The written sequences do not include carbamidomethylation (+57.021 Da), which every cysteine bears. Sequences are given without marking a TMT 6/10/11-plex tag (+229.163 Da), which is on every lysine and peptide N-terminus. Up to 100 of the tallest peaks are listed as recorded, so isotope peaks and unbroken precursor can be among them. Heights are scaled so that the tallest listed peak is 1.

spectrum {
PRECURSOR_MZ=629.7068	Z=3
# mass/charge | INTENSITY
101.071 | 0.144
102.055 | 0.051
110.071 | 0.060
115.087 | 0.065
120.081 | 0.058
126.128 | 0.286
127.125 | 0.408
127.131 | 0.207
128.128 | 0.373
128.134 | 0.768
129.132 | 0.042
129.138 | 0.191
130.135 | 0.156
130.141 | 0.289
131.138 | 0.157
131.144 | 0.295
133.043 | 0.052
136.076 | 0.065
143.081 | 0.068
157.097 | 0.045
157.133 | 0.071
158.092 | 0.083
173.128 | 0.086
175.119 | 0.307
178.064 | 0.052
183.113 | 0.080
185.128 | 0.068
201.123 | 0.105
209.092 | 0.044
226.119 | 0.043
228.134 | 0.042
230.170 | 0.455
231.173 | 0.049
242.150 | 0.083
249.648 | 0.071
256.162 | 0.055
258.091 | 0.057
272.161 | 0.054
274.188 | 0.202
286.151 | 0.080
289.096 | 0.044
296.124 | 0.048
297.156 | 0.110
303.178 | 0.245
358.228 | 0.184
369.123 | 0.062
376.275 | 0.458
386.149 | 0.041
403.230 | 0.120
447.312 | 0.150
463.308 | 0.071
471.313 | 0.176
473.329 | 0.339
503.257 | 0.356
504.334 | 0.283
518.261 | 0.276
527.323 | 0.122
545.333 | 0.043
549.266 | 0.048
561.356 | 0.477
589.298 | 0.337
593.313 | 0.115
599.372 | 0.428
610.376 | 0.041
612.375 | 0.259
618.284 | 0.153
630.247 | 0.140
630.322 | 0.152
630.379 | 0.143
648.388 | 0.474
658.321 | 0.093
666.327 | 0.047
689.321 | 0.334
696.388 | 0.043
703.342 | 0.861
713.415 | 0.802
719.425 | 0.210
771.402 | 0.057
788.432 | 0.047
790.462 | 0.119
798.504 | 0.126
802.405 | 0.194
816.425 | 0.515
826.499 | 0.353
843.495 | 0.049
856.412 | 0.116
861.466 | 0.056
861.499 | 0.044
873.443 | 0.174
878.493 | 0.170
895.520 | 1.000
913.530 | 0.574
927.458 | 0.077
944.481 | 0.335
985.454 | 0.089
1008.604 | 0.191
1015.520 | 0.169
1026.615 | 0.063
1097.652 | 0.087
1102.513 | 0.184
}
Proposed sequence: QLQNISLAAASGGAK 0.99
Mods: only the fixed ones
Molecular formula: C76[13C]8H145N21[15N]2O25
Monoisotopic mass: 1886.0991 Da
Cleavages seen: 14 of 14
Neutral mass: 1886.099 Da
Order not fixed by the main ion series: none
Peak identities: 376.275 [y1], 447.312 [y2], 504.334 [y3], 561.356 [y4], 648.388 [y5], 719.425 [y6], 790.462 [y7], 861.499 [y8], 358.228 [b1], 471.313 [b2], 599.372 [b3], 713.415 [b4], 826.499 [b5], 913.530 [b6], 1026.615 [b7], 1097.652 [b8], 843.495 [y8-18], 696.388 [b4-17], 895.520 [b6-18], 1008.604 [b7-18], 798.504 [a5], 272.161 [int SLA], 101.071 [Q immonium], 230.170 [whole tag], 126.128 [reporter], 127.125 [reporter], 127.131 [reporter], 128.128 [reporter], 128.134 [reporter], 129.132 [reporter], 129.138 [reporter], 130.135 [reporter], 130.141 [reporter], 131.138 [reporter], 131.144 [reporter], 231.173 [whole tag+i]

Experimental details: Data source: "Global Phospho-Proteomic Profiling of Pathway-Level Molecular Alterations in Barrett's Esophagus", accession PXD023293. Organism(s): Homo sapiens. Experimental condition: material: esophageal biopsy; multiplexed: Barrett's esophagus, paired adjacent normal and non-Barrett's control biopsies. enzyme=trypsin. Spectra from Q Exactive HF-X. Charge deconvolution was applied to those fragments whose charge was readable.